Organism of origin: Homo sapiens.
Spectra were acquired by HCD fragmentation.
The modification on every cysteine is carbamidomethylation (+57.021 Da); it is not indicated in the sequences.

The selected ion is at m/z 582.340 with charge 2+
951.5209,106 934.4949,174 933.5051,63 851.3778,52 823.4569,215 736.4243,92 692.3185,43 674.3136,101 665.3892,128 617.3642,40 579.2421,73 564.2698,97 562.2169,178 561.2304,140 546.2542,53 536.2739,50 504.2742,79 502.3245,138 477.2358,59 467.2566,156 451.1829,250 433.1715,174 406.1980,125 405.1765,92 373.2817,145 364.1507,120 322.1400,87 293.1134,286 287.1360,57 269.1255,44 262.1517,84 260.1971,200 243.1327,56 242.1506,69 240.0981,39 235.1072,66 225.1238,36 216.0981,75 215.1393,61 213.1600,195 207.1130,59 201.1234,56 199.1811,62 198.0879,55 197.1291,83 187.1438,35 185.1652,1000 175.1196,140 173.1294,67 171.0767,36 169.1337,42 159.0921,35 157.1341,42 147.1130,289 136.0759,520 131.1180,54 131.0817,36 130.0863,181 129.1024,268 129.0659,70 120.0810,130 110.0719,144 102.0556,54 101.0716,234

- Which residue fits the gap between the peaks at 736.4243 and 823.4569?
  A difference of 87.0326 is observed; it matches serine (S), residue mass 87.0320.

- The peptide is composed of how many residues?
  Length: 10 residues.

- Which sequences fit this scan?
  VIQSAYEIIK
ID confidence: near certain, 99%

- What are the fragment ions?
  101.0716: imm Q | 102.0556: imm E | 129.1024: y1-H2O | 130.0863: y1-NH3 | 136.0759: imm Y | 147.1130: y1 | 185.1652: a2 | 198.0879: int. QS-H2O | 207.1130: int. AY-CO | 213.1600: b2 | 215.1393: int. EI-CO | 216.0981: int. QS | 225.1238: int. EI-H2O | 235.1072: int. AY | 242.1506: int. IQ | 243.1327: int. EI | 260.1971: y2 | 269.1255: int. QSA-H2O | 287.1360: int. QSA | 293.1134: int. YE | 322.1400: int. SAY | 364.1507: int. AYE | 373.2817: y3 | 406.1980: int. YEI | 451.1829: int. SAYE | 467.2566: y8-H2O²⁺ | 477.2358: int. AYEI | 502.3245: y4 | 665.3892: y5 | 736.4243: y6 | 823.4569: y7 | 933.5051: y8-H2O | 934.4949: y8-NH3 | 951.5209: y8

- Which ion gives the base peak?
  Peak at m/z 185.1652, assigned a2: the first 2 residues (VI), charge 1+, minus CO.

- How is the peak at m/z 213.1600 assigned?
  Peak m/z 213.1600 -> b2: the first 2 residues (VI), charge 1+.

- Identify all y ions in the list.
  y1, y2, y3, y4, y5, y6, y7 and y8.

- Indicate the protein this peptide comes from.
  L-lactate dehydrogenase C chain (LDHC, P07864), residues 234 to 243.